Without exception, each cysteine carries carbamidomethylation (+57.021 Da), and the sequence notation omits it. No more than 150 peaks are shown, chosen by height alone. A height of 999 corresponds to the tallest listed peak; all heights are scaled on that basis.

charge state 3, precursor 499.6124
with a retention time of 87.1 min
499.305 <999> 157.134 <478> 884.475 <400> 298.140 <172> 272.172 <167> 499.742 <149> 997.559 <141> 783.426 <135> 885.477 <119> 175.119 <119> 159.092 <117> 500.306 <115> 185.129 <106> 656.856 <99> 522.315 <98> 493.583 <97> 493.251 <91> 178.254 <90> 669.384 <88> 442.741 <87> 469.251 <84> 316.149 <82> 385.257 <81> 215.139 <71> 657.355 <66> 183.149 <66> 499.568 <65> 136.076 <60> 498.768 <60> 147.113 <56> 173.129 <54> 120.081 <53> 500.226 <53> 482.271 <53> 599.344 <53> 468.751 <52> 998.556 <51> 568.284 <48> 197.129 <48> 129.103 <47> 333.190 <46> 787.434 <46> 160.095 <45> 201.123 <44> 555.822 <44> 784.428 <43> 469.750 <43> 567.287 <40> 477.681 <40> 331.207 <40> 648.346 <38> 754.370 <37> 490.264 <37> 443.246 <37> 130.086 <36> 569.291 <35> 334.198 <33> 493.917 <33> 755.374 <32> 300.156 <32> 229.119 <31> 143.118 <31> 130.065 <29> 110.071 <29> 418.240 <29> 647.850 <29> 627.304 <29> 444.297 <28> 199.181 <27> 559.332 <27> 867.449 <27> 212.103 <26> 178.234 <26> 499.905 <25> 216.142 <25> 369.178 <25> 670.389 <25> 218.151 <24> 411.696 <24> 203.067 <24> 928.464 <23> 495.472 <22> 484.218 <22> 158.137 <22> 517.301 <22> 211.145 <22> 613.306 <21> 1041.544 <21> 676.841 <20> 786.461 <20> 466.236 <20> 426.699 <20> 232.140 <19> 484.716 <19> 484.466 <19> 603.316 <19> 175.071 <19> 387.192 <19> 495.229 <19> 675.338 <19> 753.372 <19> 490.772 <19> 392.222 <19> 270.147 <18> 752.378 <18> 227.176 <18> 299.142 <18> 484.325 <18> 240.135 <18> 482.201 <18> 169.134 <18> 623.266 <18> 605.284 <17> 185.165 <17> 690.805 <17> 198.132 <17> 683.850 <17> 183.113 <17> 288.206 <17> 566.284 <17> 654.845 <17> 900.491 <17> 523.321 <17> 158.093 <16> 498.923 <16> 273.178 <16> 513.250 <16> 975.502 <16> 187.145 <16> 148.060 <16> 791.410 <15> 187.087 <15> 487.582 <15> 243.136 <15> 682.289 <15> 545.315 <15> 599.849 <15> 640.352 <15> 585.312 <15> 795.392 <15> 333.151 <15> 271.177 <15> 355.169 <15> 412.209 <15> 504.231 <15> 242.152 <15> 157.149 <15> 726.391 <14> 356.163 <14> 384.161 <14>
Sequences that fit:
#1 AIDSLITNFHLPR (confidence 0.99)
Mods: none
Monoisotopic mass: 1495.8147 Da
Error: +0.4 ppm
Explained intensity: 47%
Bonds covered: 11 of 12
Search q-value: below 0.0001
From protein: S-adenosylmethionine:tRNA ribosyltransferase-isomerase (queA, Q2RHU2)
Species: Moorella thermoacetica
Neutral mass: 1495.815 Da
Stretches of unproven order: A1-I2
Labelled peaks: a2+ (157.134), y7+ (884.475), internal-IDS-H2O (298.140), y2+ (272.172), y8+ (997.559), y6+ (783.426), y7+ iso1 (885.477), y1+ (175.119), b2+ (185.129), y11++ (656.856), y4+ (522.315), y5+ (669.384), y7++ (442.741), internal-IDS (316.149), y3+ (385.257), internal-IT (215.139), y11++ iso1 (657.355), internal-LP-CO (183.149), internal-SL-CO (173.129), imm(F) (120.081), internal-TNFH (500.226), y10++ (599.344), y8+ iso1 (998.556), internal-IT-H2O (197.129), internal-SL (201.123), y9++ (555.822), y6+ iso1 (784.428), y11-NH3++ (648.346), y7++ iso1 (443.246), b3+ (300.156), internal-ID (229.119), imm(H) (110.071), y11-H2O++ (647.850), internal-LI-CO (199.181), y7-NH3+ (867.449), internal-IT iso1 (216.142), b4-H2O+ (369.178), y5+ iso1 (670.389), internal-DS (203.067), a2+ iso1 (158.137), internal-LP (211.145), internal-DS-CO (175.071), b4+ (387.192), y8-NH3++ (490.772), internal-LI (227.176), internal-IDS-H2O iso1 (299.142), internal-IT-H2O iso1 (198.132), internal-SL-H2O (183.113), y4+ iso1 (523.321), y1-NH3+ (158.093), internal-IT-CO (187.145), y10++ iso1 (599.849)

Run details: The origin of the sample is Moorella thermoacetica ATCC 39073. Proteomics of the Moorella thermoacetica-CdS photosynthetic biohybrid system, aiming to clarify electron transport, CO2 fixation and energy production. The sample: strain: ATCC 39073. Digestion: trypsin. Fragmentation: HCD; instrument: Orbitrap Fusion Lumos.